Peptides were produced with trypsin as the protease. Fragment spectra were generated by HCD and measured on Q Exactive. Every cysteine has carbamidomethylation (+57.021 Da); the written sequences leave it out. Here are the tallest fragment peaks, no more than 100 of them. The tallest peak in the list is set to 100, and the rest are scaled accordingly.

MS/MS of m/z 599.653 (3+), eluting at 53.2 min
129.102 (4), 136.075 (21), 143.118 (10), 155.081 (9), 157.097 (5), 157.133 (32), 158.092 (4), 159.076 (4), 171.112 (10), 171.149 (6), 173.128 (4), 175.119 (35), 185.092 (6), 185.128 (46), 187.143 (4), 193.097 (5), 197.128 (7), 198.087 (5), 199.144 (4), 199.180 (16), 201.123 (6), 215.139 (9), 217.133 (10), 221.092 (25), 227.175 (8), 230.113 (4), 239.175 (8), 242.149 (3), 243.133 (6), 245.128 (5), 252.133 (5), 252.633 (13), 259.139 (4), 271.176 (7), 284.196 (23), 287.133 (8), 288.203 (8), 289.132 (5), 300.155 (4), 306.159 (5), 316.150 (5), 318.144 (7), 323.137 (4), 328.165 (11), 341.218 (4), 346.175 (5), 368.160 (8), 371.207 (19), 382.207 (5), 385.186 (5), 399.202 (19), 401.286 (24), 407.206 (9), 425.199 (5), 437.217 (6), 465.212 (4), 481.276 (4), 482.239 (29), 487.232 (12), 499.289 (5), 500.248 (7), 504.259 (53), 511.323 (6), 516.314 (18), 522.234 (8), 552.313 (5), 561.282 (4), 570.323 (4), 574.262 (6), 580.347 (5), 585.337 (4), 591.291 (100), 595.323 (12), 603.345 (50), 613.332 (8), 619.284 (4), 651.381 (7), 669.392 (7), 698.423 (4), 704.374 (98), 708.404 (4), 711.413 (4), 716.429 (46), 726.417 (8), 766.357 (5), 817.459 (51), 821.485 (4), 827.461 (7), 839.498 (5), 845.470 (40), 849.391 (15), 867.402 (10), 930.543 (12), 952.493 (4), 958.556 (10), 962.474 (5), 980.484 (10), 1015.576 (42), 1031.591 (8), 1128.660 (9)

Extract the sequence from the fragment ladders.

Precursor at m/z 599.653 and 3+, hence neutral mass 1795.937 Da.

The y ladder begins at 19.018 (water plus a proton) and is read from the C-terminus:
y1 175.119: +156.101 = R
y2 306.159: +131.040 = M
y3 407.206: +101.047 = T
y4 504.259: +97.053 = P
y5 591.291: +87.032 = S
y6 704.374: +113.083 = L/I
y7 817.459: +113.085 = L/I
y8 930.543: +113.084 = L/I
y9 1031.591: +101.048 = T
What remains between the final y ion and the whole peptide (MH+)? 765.35 = a gap of unknown composition

Stepping through the b ions from the N-terminus, beginning from a proton (1.007):
b2 221.092: +220.085 = a gap (could be G + Y, in either order)
b3 368.160: +147.068 = F
b4 465.212: +97.052 = P
b5 522.234: +57.022 = G
b6 619.284: +97.050 = P
b7 766.357: +147.073 = F
b8 867.402: +101.045 = T
b9 980.484: +113.082 = L/I

So far the sequence reads [gap 220.085]FPGPFTLLLSPTMR, with masses in place of the unread parts. Leu and Ile weigh the same, so both are written L.

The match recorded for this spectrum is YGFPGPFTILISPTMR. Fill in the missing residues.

The gap of 220.085 is YG, calculated 220.085.
Calculated mass 1795.933 Da; observed 1795.937 Da.

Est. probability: 99%
Assignments:
- 175.12: y1
- 306.16: y2
- 407.21: y3
- 504.26: y4
- 252.63: y4²⁺
- 591.29: y5
- 704.37: y6
- 817.46: y7
- 930.54: y8
- 1031.59: y9
- 221.09: b2
- 368.16: b3
- 465.21: b4
- 522.23: b5
- 619.28: b6
- 766.36: b7
- 867.40: b8
- 980.48: b9
- 158.09: y1-NH3
- 289.13: y2-NH3
- 487.23: y4-NH3
- 574.26: y5-NH3
- 849.39: b8-H2O
- 962.47: b9-H2O
- 193.10: a2
- 437.22: a4
- 952.49: a9
- 155.08: int. PG
- 157.10: int. SP-CO
- 173.13: int. IS-CO
- 185.09: int. SP
- 187.14: int. TI-CO
- 197.13: int. TI-H2O
- 199.18: int. IL-CO
- 201.12: int. IS
- 215.14: int. TI
- 217.13: int. FP-CO
- 227.18: int. IL
- 245.13: int. FP
- 252.13: int. PGP
- 328.17: int. PFT-H2O
- 346.18: int. PFT
- 399.20: int. FPGP
- 500.25: int. PGPFT
- 613.33: int. PGPFTI
- 136.08: imm. Y
Likely interfering peptide: ALVVGTGAIGLELSDILR (3+, m/z 599.69): b2 185.13, b3 284.20, y2 288.20, y3 401.29, y4 516.31, y5 603.35, b8 669.39, y6 716.43, b10 839.50, y7 845.47, y8 958.56, y9 1015.58, y10 1128.66